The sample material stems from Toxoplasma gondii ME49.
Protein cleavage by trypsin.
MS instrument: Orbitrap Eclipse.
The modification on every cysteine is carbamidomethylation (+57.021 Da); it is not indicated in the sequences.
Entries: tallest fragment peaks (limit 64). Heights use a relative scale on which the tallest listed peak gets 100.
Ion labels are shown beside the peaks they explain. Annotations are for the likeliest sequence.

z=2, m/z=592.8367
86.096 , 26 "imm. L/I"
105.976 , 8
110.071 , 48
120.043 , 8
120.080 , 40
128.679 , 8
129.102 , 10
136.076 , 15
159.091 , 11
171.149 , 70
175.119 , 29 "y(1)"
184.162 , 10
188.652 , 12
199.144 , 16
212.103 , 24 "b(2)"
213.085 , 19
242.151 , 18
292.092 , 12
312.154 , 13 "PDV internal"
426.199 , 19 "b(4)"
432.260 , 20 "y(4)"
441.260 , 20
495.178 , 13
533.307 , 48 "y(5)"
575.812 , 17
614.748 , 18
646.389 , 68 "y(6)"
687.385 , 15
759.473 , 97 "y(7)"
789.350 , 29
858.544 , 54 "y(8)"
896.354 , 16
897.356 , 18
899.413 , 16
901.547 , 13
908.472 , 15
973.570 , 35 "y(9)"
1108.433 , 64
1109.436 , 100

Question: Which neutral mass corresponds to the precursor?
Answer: 1183.659 Da. Working: subtract the proton mass 1.00728 from the m/z, then multiply by 2.

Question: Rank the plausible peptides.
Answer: NPDVLLTTVGR (confidence 99%)

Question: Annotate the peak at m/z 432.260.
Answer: The ion observed at m/z 432.260 is y(4). It represents the last 4 residues (TVGR), charge 1+.

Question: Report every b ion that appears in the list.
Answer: b2 and b4.

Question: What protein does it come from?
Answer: DEAD/DEAH box helicase domain-containing protein (TGME49_208540, S8GUV1), residues 145 to 155.